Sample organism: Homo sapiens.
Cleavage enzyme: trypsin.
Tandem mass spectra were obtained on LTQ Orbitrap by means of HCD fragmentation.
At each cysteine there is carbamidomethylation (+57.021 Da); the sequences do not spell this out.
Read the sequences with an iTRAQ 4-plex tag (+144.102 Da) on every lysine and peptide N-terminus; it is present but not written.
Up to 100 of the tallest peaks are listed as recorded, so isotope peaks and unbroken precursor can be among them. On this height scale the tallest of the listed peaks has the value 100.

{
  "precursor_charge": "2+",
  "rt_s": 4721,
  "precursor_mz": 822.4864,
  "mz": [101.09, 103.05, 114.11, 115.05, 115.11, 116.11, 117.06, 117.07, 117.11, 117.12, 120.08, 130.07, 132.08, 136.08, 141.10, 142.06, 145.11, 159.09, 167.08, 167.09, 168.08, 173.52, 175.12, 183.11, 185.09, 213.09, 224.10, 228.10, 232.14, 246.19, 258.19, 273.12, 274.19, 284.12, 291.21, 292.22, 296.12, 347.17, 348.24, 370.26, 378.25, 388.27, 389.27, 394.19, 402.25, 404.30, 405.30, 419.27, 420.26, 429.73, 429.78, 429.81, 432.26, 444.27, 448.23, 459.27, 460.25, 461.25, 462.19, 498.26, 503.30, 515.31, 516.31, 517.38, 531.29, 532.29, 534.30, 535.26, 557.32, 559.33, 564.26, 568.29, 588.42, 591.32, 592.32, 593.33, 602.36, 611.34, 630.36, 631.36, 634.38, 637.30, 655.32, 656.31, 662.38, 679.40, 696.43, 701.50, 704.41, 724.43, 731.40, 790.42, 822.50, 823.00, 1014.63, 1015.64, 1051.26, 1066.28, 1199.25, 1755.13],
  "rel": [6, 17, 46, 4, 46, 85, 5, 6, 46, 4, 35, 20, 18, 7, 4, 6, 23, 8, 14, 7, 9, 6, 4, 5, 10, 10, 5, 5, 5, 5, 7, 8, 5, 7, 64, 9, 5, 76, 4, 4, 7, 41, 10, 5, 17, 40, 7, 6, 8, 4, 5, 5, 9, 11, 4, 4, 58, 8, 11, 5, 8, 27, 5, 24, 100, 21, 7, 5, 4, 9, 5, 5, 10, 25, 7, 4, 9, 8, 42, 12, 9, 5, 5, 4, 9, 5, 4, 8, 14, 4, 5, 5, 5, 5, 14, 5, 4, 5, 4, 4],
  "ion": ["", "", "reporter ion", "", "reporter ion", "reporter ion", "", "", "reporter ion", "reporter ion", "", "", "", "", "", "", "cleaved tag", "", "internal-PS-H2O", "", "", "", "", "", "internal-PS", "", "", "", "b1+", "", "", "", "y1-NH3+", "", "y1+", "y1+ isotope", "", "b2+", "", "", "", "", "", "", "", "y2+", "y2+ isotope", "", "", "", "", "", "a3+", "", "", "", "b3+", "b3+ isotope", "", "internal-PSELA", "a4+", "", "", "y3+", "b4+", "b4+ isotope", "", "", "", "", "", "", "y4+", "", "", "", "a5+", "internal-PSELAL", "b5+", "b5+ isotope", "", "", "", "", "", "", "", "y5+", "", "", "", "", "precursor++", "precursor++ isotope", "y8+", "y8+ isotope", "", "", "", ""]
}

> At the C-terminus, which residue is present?
Lysine (K).

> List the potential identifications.
SDLAVPSELALLK, 90%

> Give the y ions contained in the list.
y1, y2, y3, y4, y5 and y8.

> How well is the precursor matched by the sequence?
The mass error is -10.1 ppm, as the calculated m/z is 822.4947.